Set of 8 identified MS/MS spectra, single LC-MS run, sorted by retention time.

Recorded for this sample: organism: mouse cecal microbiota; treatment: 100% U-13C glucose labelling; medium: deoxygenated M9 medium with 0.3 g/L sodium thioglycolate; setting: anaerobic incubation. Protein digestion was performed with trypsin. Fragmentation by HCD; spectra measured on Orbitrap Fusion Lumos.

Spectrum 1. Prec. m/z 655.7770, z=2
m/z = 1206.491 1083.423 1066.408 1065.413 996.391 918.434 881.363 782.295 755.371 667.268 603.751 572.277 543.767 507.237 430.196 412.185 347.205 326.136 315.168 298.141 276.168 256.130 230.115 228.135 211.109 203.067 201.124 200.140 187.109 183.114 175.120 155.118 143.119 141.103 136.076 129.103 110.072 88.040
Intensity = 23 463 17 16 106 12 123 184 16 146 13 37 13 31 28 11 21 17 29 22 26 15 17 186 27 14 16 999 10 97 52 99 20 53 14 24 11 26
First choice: NISDVDC[Carbamidomethyl]C[Carbamidomethyl]ATR, 99%
Theoretical neutral mass: 1309.5391 Da
Precursor error: +0.3 ppm
Cleavages seen: 9 of 10
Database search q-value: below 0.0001
Stretches of unproven order: N1-I2
Identified fragments: 88.04: imm D, 175.12: y1, 183.11: int(IS-H2O), 200.14: a2, 201.12: int(IS), 203.07: int(SD), 211.11: b2-NH3, 228.14: b2, 276.17: y2, 298.14: b3-NH3, 315.17: b3, 347.21: y3, 412.19: b4-H2O, 430.20: b4, 507.24: y4, 667.27: y5, 782.30: y6, 881.36: y7, 996.39: y8, 1065.41: y9-H2O, 1066.41: y9-H2O iso1, 1083.42: y9

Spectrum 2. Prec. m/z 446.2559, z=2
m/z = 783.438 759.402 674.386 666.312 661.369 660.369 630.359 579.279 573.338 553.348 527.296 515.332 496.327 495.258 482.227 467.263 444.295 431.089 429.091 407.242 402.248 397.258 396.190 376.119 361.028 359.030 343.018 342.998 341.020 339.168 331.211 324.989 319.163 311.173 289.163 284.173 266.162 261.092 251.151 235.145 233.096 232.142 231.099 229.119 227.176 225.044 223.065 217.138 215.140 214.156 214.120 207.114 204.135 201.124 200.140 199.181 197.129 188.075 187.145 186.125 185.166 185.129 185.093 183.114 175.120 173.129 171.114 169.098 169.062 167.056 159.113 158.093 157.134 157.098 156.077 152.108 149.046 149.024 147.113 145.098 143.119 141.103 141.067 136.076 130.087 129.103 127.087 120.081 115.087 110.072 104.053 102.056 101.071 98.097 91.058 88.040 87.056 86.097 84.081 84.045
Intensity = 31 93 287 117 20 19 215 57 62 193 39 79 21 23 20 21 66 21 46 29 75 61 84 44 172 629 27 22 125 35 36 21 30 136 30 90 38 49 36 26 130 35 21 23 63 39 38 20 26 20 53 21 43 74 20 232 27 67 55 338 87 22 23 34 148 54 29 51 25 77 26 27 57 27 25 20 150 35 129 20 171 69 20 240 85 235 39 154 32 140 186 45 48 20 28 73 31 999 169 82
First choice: [Gln->pyro-Glu]-QGGIGVIHK, 99%
Theoretical neutral mass: 890.4974 Da
Precursor error: -0.2 ppm
Cleavages seen: 6 of 8
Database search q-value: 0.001
Stretches of unproven order: Q1-G2, G3-I4
Identified fragments: 84.05: a1, 84.08: imm K-NH3, 86.10: imm L/I, 101.07: imm Q, 110.07: imm H, 129.10: y1-H2O, 130.09: y1-NH3, 141.07: a2, 147.11: y1, 169.06: b2, 266.16: y2-H2O, 284.17: y2, 311.17: a4, 339.17: b4, 396.19: b5, 397.26: y3, 407.24: int(GVIH), 467.26: a6, 495.26: b6, 496.33: y4, 553.35: y5

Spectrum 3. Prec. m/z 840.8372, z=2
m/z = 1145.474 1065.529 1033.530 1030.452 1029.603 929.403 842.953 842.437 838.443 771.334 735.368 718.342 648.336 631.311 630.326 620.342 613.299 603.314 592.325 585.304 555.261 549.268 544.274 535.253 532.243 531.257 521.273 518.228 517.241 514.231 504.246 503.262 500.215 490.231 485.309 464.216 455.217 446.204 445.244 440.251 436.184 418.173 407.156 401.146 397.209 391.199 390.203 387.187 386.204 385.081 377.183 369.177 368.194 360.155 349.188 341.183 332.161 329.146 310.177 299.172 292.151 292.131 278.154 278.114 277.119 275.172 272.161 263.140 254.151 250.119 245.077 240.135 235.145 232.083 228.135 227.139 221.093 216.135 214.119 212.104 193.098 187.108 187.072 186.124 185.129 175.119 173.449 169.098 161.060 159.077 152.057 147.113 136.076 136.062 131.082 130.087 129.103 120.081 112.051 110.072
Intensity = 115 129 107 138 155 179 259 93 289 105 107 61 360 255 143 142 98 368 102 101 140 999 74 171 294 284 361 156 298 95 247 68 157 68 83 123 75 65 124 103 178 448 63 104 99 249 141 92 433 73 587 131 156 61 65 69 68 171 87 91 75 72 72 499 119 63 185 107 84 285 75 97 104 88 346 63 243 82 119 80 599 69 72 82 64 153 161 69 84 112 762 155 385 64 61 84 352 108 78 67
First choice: GYADEDTGTSEYNMK, 90%
Theoretical neutral mass: 1679.6621 Da
Precursor error: -1.3 ppm
Cleavages seen: 10 of 14
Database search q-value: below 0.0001
Stretches of unproven order: G1-Y2, G8-T9, S10-E11, Y12-N13
Identified fragments: 129.10: y1-H2O, 130.09: y1-NH3, 136.08: imm Y, 147.11: y1, 193.10: a2, 221.09: b2, 278.15: y2, 292.13: b3, 407.16: b4, 555.26: y4, 771.33: y6, 929.40: y8, 1030.45: y9, 1145.47: y10

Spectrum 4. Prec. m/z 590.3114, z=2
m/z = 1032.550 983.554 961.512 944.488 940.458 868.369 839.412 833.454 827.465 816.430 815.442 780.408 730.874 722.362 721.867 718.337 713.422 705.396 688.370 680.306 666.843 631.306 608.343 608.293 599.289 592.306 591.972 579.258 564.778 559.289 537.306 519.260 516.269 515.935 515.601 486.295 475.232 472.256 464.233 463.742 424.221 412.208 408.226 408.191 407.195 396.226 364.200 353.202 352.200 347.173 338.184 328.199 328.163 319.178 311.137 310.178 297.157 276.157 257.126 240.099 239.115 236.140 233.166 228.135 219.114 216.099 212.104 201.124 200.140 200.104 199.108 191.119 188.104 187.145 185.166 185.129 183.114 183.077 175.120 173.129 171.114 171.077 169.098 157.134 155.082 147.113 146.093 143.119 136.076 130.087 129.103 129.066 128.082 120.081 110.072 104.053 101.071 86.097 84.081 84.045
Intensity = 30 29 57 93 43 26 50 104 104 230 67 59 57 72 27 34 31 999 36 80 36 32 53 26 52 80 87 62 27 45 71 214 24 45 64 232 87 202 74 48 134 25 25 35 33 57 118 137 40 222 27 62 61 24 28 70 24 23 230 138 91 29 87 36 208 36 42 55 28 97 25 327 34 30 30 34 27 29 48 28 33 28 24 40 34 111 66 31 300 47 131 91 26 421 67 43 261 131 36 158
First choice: FAQQPALNYK, 99%
Theoretical neutral mass: 1178.6084 Da
Precursor error: -0.1 ppm
Cleavages seen: 9 of 9
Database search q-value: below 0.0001
Stretches of unproven order: none
Identified fragments: 84.05: imm Q-NH3, 84.08: imm K-NH3, 86.10: imm L/I, 101.07: imm Q, 120.08: imm F, 129.10: y1-H2O, 130.09: y1-NH3, 136.08: imm Y, 147.11: y1, 157.13: int(AL-CO), 169.10: int(PA), 185.13: int(AL), 191.12: a2, 200.10: int(AQ), 200.14: int(LN-CO), 219.11: b2, 228.14: int(LN), 257.13: int(QQ), 297.16: int(QPA), 310.18: y2, 319.18: a3, 328.16: int(AQQ), 347.17: b3, 353.20: y6(2+), 396.23: int(PALN), 407.20: y3-NH3, 424.22: y3, 475.23: b4, 537.31: y4, 559.29: int(PALNY), 608.34: y5, 688.37: y6-NH3, 705.40: y6, 816.43: y7-NH3, 833.45: y7, 944.49: y8-NH3, 961.51: y8, 1032.55: y9

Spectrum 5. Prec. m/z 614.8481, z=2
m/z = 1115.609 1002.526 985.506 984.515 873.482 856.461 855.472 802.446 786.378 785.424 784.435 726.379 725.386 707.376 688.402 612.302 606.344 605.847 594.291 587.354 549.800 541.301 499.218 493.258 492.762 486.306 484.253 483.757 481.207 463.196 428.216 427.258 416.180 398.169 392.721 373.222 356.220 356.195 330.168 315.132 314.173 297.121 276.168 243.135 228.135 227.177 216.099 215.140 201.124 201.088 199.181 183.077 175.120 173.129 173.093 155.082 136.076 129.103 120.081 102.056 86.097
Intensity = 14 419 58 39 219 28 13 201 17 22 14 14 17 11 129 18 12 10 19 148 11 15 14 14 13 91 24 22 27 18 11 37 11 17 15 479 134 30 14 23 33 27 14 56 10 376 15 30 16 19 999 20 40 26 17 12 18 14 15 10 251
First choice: LIEANTTIPTR, 99%
Theoretical neutral mass: 1227.6823 Da
Precursor error: -0.5 ppm
Cleavages seen: 10 of 10
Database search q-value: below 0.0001
Stretches of unproven order: none
Identified fragments: 86.10: imm L/I, 102.06: imm E, 173.09: int(EA-CO), 175.12: y1, 183.08: int(EA-H2O), 199.18: a2, 201.09: int(EA), 215.14: int(TI), 216.10: int(NT), 227.18: b2, 243.14: int(IE), 276.17: y2, 297.12: int(EAN-H2O), 314.17: int(IEA), 315.13: int(EAN), 356.20: y3-NH3, 356.22: b3, 373.22: y3, 392.72: y7-H2O(2+), 416.18: int(EANT), 427.26: b4, 428.22: int(IEAN), 486.31: y4, 492.76: y9-H2O(2+), 493.26: y9-NH3(2+), 541.30: b5, 549.80: y10-NH3(2+), 587.35: y5, 605.85: p-H2O(2+), 606.34: p-NH3(2+), 688.40: y6, 725.39: b7-H2O, 784.44: y7-H2O, 785.42: y7-NH3, 802.45: y7, 855.47: y8-H2O, 856.46: y8-NH3, 873.48: y8, 984.52: y9-H2O, 985.51: y9-NH3, 1002.53: y9, 1115.61: y10

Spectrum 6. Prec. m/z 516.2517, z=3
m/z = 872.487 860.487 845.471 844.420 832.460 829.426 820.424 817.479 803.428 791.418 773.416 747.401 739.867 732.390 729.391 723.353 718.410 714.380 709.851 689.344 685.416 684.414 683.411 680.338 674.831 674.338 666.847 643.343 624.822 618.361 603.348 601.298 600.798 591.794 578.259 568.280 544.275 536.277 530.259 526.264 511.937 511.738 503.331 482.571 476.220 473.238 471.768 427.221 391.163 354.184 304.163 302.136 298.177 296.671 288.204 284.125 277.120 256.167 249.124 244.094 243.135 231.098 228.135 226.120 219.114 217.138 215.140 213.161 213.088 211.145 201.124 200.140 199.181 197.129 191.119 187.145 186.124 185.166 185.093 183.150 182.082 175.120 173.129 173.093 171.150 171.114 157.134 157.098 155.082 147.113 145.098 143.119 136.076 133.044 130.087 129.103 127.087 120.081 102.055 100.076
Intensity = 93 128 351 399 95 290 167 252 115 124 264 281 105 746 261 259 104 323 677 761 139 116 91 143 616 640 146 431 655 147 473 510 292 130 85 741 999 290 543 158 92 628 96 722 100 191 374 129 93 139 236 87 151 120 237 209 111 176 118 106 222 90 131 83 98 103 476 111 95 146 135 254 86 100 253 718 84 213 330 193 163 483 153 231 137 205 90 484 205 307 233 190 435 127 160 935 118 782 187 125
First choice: TPDENGLDKVEAMK, 90%
Theoretical neutral mass: 1545.7345 Da
Precursor error: -0.8 ppm
Cleavages seen: 4 of 13
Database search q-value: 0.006
Stretches of unproven order: D3-L7, D8-M13
Identified fragments: 102.06: imm E, 129.10: y1-H2O, 130.09: y1-NH3, 147.11: y1, 171.11: a2, 482.57: y13(3+), 526.26: b10-H2O(2+), 544.28: y10-NH3(2+), 674.83: y12(2+), 723.35: y13(2+), 820.42: y7

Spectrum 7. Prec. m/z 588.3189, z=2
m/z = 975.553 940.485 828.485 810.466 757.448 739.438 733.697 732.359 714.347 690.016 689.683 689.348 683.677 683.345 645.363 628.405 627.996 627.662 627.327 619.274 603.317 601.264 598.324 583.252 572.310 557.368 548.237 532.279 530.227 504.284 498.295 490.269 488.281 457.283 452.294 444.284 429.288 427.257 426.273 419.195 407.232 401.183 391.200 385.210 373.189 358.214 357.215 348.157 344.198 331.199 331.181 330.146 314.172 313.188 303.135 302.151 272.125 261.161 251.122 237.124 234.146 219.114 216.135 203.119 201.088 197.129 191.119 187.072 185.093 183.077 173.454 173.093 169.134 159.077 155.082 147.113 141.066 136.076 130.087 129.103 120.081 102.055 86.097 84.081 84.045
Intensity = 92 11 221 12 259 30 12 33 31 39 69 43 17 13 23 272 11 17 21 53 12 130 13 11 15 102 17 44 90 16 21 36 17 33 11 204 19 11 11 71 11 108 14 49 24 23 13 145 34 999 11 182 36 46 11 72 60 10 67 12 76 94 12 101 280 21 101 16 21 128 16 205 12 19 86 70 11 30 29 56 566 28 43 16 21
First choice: EAFAEAIIPSK, 99%
Theoretical neutral mass: 1174.6234 Da
Precursor error: -0.1 ppm
Cleavages seen: 9 of 10
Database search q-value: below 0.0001
Stretches of unproven order: E1-A2
Identified fragments: 84.05: imm E-H2O, 84.08: imm K-NH3, 86.10: imm L/I, 102.06: a1, 120.08: imm F, 129.10: y1-H2O, 130.09: y1-NH3, 147.11: y1, 173.09: a2, 183.08: b2-H2O, 185.09: int(PS), 191.12: int(AF-CO), 201.09: b2, 216.14: y2-H2O, 219.11: int(AF), 234.15: y2, 272.13: int(AEA), 313.19: y3-H2O, 314.17: y3-NH3, 330.15: b3-H2O, 331.20: y3, 348.16: b3, 385.21: int(AEAI), 391.20: a4, 401.18: b4-H2O, 419.20: b4, 426.27: y4-H2O, 427.26: y4-NH3, 444.28: y4, 488.28: y9(2+), 530.23: b5-H2O, 548.24: b5, 557.37: y5, 601.26: b6-H2O, 619.27: b6, 628.41: y6, 714.35: b7-H2O, 732.36: b7, 739.44: y7-H2O, 757.45: y7, 828.49: y8, 975.55: y9

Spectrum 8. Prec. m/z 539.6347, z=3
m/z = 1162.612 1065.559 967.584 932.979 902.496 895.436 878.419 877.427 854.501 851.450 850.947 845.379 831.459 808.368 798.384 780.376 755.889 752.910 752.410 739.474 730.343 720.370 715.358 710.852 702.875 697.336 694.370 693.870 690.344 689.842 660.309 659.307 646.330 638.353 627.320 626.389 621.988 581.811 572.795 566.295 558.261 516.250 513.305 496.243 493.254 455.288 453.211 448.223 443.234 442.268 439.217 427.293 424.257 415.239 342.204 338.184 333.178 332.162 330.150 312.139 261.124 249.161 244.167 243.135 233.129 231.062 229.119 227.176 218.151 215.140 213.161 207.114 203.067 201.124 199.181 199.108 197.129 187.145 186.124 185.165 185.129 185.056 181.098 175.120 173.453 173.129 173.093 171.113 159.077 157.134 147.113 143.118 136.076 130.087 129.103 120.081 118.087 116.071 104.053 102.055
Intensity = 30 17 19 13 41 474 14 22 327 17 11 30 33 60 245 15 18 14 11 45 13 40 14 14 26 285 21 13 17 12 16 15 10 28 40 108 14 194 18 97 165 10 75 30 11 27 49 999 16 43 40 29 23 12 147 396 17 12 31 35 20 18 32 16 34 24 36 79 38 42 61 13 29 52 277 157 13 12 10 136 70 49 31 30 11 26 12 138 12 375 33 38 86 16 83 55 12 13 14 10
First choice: IVELPYAGELKAGEK, 90%
Theoretical neutral mass: 1615.8821 Da
Precursor error: +0.1 ppm
Cleavages seen: 9 of 14
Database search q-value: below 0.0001
Stretches of unproven order: G8-A12, G13-E14
Identified fragments: 102.06: imm E, 129.10: y1-H2O, 130.09: y1-NH3, 136.08: imm Y, 147.11: y1, 185.17: a2, 213.16: b2, 333.18: y3, 342.20: b3, 427.29: a4, 443.23: y9-NH3(2+), 455.29: b4, 581.81: y11(2+), 638.35: y12(2+), 693.87: y13-H2O(2+), 694.37: y13-H2O(2+) iso1, 702.88: y13(2+), 752.41: y14(2+), 752.91: y14(2+) iso1, 831.46: y8, 902.50: y9, 1065.56: y10, 1162.61: y11